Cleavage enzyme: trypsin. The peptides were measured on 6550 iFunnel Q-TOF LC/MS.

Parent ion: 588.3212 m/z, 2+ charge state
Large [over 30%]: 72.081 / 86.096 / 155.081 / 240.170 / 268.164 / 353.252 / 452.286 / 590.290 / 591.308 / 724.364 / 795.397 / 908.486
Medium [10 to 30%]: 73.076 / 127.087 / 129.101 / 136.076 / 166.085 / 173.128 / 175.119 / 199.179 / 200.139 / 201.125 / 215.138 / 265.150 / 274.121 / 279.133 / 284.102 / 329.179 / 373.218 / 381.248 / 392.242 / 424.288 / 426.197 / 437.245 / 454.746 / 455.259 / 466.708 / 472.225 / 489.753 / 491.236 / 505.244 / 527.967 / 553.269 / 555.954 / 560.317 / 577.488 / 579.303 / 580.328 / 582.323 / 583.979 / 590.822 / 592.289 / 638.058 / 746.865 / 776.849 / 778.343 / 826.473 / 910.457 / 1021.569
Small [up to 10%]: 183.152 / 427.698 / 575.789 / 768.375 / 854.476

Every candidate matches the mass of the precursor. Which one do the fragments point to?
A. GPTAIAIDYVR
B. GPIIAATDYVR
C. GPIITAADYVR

Candidate B.

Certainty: confident
Marked peaks: 72.081 [imm V]; 86.096 [imm L/I]; 127.087 [a(2)]; 136.076 [imm Y]; 155.081 [b(2)]; 175.119 [y(1)]; 240.170 [a(3)]; 268.164 [b(3)]; 353.252 [a(4)]; 381.248 [b(4)]; 424.288 [a(5)]; 437.245 [y(3)]; 452.286 [b(5)]; 454.746 [y(8)^2+]; 724.364 [y(6)]; 795.397 [y(7)]; 908.486 [y(8)]; 1021.569 [y(9)]